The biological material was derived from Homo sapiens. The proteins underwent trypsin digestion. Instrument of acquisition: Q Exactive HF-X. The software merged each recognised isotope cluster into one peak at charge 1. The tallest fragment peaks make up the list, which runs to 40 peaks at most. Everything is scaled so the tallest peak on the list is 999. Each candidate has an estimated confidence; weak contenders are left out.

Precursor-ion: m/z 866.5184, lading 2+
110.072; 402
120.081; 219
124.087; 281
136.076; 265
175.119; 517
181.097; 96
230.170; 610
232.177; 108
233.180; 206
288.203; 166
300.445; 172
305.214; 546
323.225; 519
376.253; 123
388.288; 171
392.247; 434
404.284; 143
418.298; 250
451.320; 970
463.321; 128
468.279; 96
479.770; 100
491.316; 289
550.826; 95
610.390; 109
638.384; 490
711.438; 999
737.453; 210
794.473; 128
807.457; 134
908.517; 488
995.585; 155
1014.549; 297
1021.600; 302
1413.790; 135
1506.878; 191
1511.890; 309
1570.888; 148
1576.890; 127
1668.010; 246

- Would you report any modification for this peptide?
  Yes. Present: a TMTpro tag on the N-terminus and a TMTpro tag on K10.

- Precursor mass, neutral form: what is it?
  Using (m/z − 1.00728) × 2, the mass is 1731.022 Da.

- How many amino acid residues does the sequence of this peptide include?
  It has 10 residues.

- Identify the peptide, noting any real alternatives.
  (+304.21)-SVFVGNLPYK(+304.21) - 99%

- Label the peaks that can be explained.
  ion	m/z
imm F	120.081
imm Y	136.076
intact tag	305.214
b1	392.247
y1	451.320
a2	463.321
b2	491.316
a3	610.390
b3	638.384
y3	711.438
b4	737.453
b5	794.473
b6	908.517
y6	995.585
b7	1021.600